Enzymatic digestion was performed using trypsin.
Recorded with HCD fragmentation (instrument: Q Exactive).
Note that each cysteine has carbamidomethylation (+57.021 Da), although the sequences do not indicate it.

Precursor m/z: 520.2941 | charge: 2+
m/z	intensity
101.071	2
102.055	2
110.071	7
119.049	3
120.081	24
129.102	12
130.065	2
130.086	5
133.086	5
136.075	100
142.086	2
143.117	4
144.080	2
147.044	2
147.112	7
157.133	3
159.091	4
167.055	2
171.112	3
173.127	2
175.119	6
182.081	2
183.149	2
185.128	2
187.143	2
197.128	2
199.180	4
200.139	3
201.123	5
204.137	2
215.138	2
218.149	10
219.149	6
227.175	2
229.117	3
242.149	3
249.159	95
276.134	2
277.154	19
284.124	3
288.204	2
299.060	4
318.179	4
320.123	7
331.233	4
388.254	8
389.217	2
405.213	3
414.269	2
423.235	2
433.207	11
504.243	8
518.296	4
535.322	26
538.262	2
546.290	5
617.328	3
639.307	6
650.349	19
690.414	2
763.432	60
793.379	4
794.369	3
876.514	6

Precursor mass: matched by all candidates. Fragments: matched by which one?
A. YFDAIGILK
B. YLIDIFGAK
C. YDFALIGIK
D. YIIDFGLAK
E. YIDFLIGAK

The answer is D, YIIDFGLAK. Number of matched b and y ions: 2 for A, 7 for B, 2 for C, 9 for D and 6 for E.

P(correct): 0.99
Matched peaks: immonium F = 120.08 | y1-18 = 129.10 | y1-17 = 130.09 | immonium Y = 136.08 | internal GL-28 = 143.12 | y1 = 147.11 | internal LA-28 = 157.13 | internal GL = 171.11 | internal LA = 185.13 | internal II-28 = 199.18 | y2-18 = 200.14 | y2-17 = 201.12 | y2 = 218.15 | internal II = 227.18 | internal ID = 229.12 | internal GLA = 242.15 | a2 = 249.16 | b2 = 277.15 | internal FGL = 318.18 | internal DFG = 320.12 | y3 = 331.23 | y4 = 388.25 | internal FGLA = 389.22 | internal IDFG = 433.21 | y5-17 = 518.30 | y5 = 535.32 | y6 = 650.35 | y7 = 763.43 | y8 = 876.51